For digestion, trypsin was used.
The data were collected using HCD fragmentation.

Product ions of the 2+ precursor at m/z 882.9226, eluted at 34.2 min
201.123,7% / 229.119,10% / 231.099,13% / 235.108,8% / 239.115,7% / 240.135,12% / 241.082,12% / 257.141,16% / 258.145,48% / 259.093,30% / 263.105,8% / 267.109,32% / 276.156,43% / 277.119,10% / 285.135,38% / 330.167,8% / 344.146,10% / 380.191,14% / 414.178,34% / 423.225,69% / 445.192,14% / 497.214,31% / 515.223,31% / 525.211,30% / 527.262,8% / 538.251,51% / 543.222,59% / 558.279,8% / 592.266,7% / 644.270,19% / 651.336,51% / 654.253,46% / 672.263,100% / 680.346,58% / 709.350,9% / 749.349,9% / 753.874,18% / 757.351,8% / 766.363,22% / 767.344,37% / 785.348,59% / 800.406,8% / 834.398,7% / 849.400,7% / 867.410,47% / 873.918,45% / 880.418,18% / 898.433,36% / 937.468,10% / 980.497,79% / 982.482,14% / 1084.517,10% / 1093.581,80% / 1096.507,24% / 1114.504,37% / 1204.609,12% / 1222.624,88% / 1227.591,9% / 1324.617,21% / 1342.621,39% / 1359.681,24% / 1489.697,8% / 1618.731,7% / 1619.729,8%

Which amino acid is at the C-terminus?
Lysine [K].

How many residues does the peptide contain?
Residue count: 14.

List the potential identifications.
* EEFHEILTDIDFEK - 99%

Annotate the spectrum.
201.12 -> int DI-CO, 229.12 -> int DI, 231.10 -> a2, 235.11 -> int DF-CO, 239.12 -> int HE-CO, 241.08 -> b2-H2O, 257.14 -> int FH-CO, 258.15 -> y2-H2O, 259.09 -> b2, 263.11 -> int DF, 267.11 -> int HE, 276.16 -> y2, 277.12 -> int EF, 285.14 -> int FH, 330.17 -> int LTD, 344.15 -> int DID, 380.19 -> int HEI, 414.18 -> int EFH, 423.23 -> y3, 445.19 -> int TDID, 515.22 -> a4, 525.21 -> b4-H2O, 527.26 -> int FHEI, 538.25 -> y4, 543.22 -> b4, 644.27 -> a5, 651.34 -> y5, 654.25 -> b5-H2O, 672.26 -> b5, 680.35 -> y11²⁺, 753.87 -> y12²⁺, 757.35 -> a6, 766.36 -> y6, 767.34 -> b6-H2O, 785.35 -> b6, 849.40 -> y7-H2O, 867.41 -> y7, 873.92 -> precursor-H2O²⁺, 880.42 -> b7-H2O, 898.43 -> b7, 980.50 -> y8, 1093.58 -> y9, 1096.51 -> b9-H2O, 1114.50 -> b9, 1204.61 -> y10-H2O, 1222.62 -> y10, 1227.59 -> b10, 1324.62 -> b11-H2O, 1342.62 -> b11, 1359.68 -> y11, 1489.70 -> b12, 1618.73 -> b13, 1619.73 -> b13+i